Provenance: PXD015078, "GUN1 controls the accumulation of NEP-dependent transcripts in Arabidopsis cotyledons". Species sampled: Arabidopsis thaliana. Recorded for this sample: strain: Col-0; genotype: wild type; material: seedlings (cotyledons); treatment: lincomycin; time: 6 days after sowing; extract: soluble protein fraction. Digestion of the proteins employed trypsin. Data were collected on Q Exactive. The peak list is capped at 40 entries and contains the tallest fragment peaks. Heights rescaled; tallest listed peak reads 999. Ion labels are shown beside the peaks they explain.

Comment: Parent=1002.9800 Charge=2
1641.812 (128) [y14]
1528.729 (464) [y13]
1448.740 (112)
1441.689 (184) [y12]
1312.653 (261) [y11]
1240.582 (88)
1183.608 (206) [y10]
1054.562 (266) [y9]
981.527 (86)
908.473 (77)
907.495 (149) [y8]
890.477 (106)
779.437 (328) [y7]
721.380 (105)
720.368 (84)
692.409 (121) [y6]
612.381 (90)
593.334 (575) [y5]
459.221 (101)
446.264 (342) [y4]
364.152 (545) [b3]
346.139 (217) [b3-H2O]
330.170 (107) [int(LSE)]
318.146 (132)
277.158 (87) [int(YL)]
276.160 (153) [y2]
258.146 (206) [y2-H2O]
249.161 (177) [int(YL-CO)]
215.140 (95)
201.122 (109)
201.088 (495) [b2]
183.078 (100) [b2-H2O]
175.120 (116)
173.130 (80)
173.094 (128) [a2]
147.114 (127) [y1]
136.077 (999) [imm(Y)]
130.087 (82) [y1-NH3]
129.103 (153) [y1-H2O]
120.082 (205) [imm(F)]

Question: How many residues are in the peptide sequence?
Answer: Its length is 17 residues.

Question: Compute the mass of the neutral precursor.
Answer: 2003.945 Da, i.e. (m/z − 1.00728) × 2.

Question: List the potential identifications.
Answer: EAYLSEEEFQSVFGIEK
Reliability: secure, 99%

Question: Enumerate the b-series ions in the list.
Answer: b2 and b3.

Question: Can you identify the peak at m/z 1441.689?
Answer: Ion y12 is the peak at m/z 1441.689: the last 12 residues (EEEFQSVFGIEK), charge 1+.

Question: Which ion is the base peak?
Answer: m/z 136.077 represents imm(Y), namely the immonium ion of tyrosine.